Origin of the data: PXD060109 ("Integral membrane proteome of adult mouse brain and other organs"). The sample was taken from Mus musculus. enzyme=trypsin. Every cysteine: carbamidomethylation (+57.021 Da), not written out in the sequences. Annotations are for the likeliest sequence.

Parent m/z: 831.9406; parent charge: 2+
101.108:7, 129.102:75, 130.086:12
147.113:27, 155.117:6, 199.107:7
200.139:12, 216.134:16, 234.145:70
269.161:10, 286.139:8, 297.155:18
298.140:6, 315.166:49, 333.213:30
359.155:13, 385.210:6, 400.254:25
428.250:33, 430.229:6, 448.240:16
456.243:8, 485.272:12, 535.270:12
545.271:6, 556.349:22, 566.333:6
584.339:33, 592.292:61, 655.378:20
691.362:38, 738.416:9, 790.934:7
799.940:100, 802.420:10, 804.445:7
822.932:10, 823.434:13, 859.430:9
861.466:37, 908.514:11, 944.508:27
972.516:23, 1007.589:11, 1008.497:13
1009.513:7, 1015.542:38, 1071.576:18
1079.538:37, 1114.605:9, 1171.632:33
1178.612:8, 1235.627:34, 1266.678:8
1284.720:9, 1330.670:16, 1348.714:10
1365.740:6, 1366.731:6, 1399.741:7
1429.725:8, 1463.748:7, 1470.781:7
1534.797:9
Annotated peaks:
y1 +K 147.113
y2 +S 234.145
y3 +V 333.213
y4 +D 448.240
y5 +S 535.270
y6 +G 592.292
y7 +V 691.362
y8 +I 804.445
y9 +G 861.466
y10 +M(+15.99) 1008.497
y11 +A 1079.538
y12 +V 1178.612
y13 +G 1235.627
y14 +I 1348.714
y15 +D 1463.748
b2 +KA 200.139
b3 +D 315.166
b4 +I 428.250
b5 +G 485.272
b6 +V 584.339
b7 +A 655.378
b8 +M(+15.99) 802.420
b9 +G 859.430
b10 +I 972.516
b11 +V 1071.576
b14 +GSD 1330.670
b15 +V 1429.725
y1-H2O 129.102
y1-NH3 130.086
y2-H2O 216.134
y4-H2O 430.229
y10-CH4SO 944.508
y11-CH4SO 1015.542
y12-CH4SO 1114.605
y13-CH4SO 1171.632
y14-CH4SO 1284.720
y15-CH4SO 1399.741
y16-CH4SO 1470.781
b3-H2O 297.155
b3-NH3 298.140
b6-H2O 566.333
b8-CH4SO 738.416
b10-CH4SO 908.514
b11-CH4SO 1007.589
b15-CH4SO 1365.740
a1 101.108
a4 400.254
a6 556.349
precursor-CH4SO 2+ 799.940
precursor-H2O 2+ 822.932
precursor-NH3 2+ 823.434
internal DIG 286.139
internal VGSD 359.155
internal DIGV 385.210
b15-CH4SO iso1 1366.731
Assignment: KADIGVAM(+15.99)GIVGSDVSK (99%)
Elemental formula: C70H123N19O25S
Theoretical neutral mass: 1661.8658 Da
Precursor mass error: +0.5 ppm
Matched intensity: 95%
Bond coverage: 15 of 16
Protein: Sodium/potassium-transporting ATPase subunit alpha-1 (Atp1a1, Q8VDN2)
Organism: Mus musculus
Measured neutral mass: 1661.867 Da
Order taken from the database: K1-A2